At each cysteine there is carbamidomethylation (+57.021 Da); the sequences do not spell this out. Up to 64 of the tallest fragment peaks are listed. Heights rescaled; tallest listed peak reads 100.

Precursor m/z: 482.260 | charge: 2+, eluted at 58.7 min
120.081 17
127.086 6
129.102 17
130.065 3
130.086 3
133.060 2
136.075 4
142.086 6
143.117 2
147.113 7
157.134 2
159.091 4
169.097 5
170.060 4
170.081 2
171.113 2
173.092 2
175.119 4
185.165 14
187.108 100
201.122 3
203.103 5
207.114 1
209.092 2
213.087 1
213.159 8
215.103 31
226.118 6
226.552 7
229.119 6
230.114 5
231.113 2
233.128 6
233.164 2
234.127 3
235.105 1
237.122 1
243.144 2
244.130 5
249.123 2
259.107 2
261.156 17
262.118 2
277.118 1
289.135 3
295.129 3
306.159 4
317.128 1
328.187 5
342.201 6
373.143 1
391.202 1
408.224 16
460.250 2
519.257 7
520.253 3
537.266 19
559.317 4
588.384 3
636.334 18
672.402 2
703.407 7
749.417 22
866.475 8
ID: DVLVEFNK
Chance of being right: 99%
Protein match: Uncharacterized protein (CBS1_04960, A0ABX5QRW9)
Observed mass: 962.505 Da
Stretches of unproven order: D1-V2
Fragment matches:
120.081: imm. F
129.102: y1-H2O
130.086: y1-NH3
147.113: y1
185.165: int. VL-CO
187.108: a2
201.122: int. VE-CO
213.159: int. VL
215.103: b2
229.119: int. VE
243.144: y2-H2O
244.130: y2-NH3
249.123: int. EF-CO
259.107: int. EF-H2O
261.156: y2
262.118: int. FN
277.118: int. EF
328.187: b3
342.201: int. LVE
391.202: y3-NH3
408.224: y3
519.257: y4-H2O
537.266: y4
636.334: y5
749.417: y6

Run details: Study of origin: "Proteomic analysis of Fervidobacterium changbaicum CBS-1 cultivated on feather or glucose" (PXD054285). Sampled organism(s): Fervidobacterium changbaicum. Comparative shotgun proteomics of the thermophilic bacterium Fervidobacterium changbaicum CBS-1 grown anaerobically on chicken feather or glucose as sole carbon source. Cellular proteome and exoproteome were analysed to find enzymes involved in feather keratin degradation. The sample: strain: CBS-1; genome: CP026721. Protease for the digest: trypsin. Source instrument: Orbitrap Exploris 480.